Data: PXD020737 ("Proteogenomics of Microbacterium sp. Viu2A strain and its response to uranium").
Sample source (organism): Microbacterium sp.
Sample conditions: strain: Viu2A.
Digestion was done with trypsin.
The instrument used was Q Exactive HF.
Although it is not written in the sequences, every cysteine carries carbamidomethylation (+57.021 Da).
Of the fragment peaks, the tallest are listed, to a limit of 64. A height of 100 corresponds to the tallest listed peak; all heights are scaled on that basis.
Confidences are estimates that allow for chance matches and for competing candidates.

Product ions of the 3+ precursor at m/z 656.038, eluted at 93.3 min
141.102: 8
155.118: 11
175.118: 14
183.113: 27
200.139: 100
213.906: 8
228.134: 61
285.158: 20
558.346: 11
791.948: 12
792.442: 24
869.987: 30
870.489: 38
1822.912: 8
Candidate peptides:
#1 NIGVAFGHSLLALDNLRR - 0.90
Formula: C87H144N28O24 | Share of listed intensity explained: 84% | Cleavages seen: 5 of 17 | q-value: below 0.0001 | Neutral mass: 1965.092 Da | Order not fixed by the main ion series: N1-I2, A5-D14, N15-R17
Explained peaks: 175.118 = y_1, 200.139 = a_2, 228.134 = b_2, 285.158 = b_3, 558.346 = y_4, 791.948 = y_14(2+), 792.442 = y_14(2+) isotope, 869.987 = y_16(2+), 870.489 = y_16(2+) isotope